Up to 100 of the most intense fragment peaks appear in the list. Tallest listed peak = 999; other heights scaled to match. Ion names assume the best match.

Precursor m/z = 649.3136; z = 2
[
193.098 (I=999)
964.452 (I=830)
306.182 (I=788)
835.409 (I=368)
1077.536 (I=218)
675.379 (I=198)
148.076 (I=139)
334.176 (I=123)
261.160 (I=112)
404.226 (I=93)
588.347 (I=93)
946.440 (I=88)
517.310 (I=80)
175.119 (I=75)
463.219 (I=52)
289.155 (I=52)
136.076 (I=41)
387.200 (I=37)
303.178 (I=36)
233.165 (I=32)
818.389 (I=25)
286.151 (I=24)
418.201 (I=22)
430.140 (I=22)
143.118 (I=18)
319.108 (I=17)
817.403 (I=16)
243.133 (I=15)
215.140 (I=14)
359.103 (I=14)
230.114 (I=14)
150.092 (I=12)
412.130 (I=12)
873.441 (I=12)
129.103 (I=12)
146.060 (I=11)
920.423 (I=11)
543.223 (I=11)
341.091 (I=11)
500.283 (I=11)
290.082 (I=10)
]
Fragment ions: 136.076 -> imm(Y), 175.119 -> y1, 193.098 -> a1, 215.140 -> internal LT, 230.114 -> internal TQ, 243.133 -> internal LE, 286.151 -> y2-NH3, 290.082 -> internal EC[+57.0215], 303.178 -> y2, 306.182 -> a2, 319.108 -> internal C[+57.0215]SA, 334.176 -> b2, 387.200 -> y3-NH3, 404.226 -> y3, 463.219 -> b3, 500.283 -> y4-NH3, 517.310 -> y4, 588.347 -> y5, 675.379 -> y6, 817.403 -> y7-H2O, 818.389 -> y7-NH3, 835.409 -> y7, 946.440 -> y8-H2O, 964.452 -> y8, 1077.536 -> y9
Interpretation: [+57.0215]-YLEC[+57.0215]SALTQR, fairly high
Modifications: carbamidomethylation on the N-terminus and carbamidomethylation on C4 | Chemical formula: C54H88N16O19S | Error: -0.5 ppm | Share of listed intensity explained: 89% | Bond coverage: 9 of 9 | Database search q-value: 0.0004 | Neutral mass: 1296.613 Da | Residues whose order the peaks leave open: none

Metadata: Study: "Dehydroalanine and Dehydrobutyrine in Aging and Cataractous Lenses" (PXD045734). The sample was sourced from Homo sapiens. Proteolytic enzyme: trypsin. The mass spectrometer used was Q Exactive, with HCD as the fragmentation method.